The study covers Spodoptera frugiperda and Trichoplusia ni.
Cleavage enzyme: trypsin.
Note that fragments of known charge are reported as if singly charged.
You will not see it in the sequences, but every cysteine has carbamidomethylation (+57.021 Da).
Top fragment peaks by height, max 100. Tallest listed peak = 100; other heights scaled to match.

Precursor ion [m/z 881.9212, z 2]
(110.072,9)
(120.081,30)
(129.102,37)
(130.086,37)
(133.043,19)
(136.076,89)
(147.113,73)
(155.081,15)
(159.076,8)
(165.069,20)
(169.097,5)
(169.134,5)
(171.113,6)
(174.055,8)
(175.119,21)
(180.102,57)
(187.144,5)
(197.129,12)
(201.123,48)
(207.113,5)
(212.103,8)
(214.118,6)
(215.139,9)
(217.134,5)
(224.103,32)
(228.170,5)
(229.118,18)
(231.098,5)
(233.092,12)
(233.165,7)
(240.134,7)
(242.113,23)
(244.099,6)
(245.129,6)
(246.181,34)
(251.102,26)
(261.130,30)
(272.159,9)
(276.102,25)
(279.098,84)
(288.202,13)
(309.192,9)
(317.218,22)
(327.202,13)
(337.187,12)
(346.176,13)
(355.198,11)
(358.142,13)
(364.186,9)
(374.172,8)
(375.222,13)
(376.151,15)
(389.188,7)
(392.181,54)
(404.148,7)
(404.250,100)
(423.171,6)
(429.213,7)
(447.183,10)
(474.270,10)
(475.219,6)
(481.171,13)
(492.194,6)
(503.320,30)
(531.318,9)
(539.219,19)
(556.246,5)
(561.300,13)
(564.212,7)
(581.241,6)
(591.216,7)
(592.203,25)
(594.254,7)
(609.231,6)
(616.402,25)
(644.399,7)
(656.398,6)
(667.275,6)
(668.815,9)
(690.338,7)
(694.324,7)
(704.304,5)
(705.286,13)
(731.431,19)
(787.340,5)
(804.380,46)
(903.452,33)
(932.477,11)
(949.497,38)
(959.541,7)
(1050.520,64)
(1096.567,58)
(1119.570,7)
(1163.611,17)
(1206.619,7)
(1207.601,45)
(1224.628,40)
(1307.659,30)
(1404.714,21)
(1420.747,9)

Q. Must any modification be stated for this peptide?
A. Yes. What should be reported: oxidation on M4 and dioxidation on W7.

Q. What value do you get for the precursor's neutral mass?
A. Neutral mass = 2 × (m/z − 1.00728) = 1761.828 Da.

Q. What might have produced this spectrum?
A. YDLM[+15.9949]QFW[+31.9898]DLVSAVK (good)

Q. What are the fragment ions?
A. 120.081 -> immonium F, 129.102 -> y1-H2O, 130.086 -> y1-NH3, 136.076 -> immonium Y, 147.113 -> y1, 159.076 -> internal SA, 171.113 -> internal AV, 201.123 -> internal DL-CO, 228.170 -> y2-H2O, 229.118 -> internal DL, 246.181 -> y2, 251.102 -> a2, 276.102 -> internal M[+15.9949]Q, 279.098 -> b2, 317.218 -> y3, 364.186 -> a3, 374.172 -> b3-H2O, 376.151 -> internal DLM[+15.9949], 389.188 -> internal LM[+15.9949]Q, 392.181 -> b3, 404.250 -> y4, 423.171 -> internal M[+15.9949]QF, 475.219 -> b4-CH4SO, 481.171 -> internal FW[+31.9898]D, 503.320 -> y5, 539.219 -> b4, 594.254 -> internal FW[+31.9898]DL, 609.231 -> internal QFW[+31.9898]D, 616.402 -> y6, 667.275 -> b5, 731.431 -> y7, 932.477 -> y8-NH3, 949.497 -> y8, 1096.567 -> y9, 1206.619 -> y10-H2O, 1207.601 -> y10-NH3, 1224.628 -> y10, 1307.659 -> y11-CH4SO, 1420.747 -> y12-CH4SO

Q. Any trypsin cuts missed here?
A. There are none.

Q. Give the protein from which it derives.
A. PCI domain-containing protein 2 homolog (LOC118268151, A0A2H1V6H7, Spodoptera frugiperda), residues 271 to 284.

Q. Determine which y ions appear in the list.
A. y1, y2, y3, y4, y5, y6, y7, y8, y9 and y10.